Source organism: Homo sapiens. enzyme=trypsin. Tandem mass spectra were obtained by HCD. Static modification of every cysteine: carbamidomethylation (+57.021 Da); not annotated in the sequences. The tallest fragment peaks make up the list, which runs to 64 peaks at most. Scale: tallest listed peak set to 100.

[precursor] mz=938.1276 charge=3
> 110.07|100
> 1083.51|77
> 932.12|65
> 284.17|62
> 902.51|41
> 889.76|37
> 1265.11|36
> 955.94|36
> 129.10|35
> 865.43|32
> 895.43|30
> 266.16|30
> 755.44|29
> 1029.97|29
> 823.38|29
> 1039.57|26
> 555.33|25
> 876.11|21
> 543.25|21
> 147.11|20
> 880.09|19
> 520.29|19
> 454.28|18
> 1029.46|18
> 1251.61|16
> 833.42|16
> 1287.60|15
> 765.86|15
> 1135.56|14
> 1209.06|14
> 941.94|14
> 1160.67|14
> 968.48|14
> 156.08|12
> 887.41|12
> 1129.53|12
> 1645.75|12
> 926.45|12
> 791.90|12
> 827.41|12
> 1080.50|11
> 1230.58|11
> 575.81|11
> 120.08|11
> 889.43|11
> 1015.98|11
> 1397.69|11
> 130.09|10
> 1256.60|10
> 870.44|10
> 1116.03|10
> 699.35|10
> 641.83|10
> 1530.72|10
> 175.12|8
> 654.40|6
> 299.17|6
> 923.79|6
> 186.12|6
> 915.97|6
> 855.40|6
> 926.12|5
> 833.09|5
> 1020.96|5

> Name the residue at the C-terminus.
Lysine, K.

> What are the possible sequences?
1) ADEARPNTIDFGKDDQHFTVTGLHK (0.99)

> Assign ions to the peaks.
mz,ion
110.07,H immonium
120.08,F immonium
129.10,y1-H2O
130.09,y1-NH3
147.11,y1
186.12,internal-GK
266.16,y2-H2O
284.17,y2
454.28,y4
520.29,y9++
543.25,b5
555.33,y5
575.81,y10-NH3++
641.83,y11++
654.40,y6
699.35,y12++
755.44,y7
765.86,b14++
791.90,y14++
823.38,b15++
833.09,y22+++
833.42,y22+++ isotope
855.40,b8
865.43,y15++
876.11,y23+++
887.41,b16++
902.51,y8
932.12,prec-H2O+++
955.94,b17++
968.48,b9
1020.96,b18-NH3++
1029.46,b18++
1029.97,b18++ isotope
1039.57,y9
1083.51,b10
1129.53,b20++
1135.56,y20++
1230.58,b11
1256.60,b23-NH3++
1265.11,b23++
1287.60,b12
1397.69,y12
1530.72,b14
1645.75,b15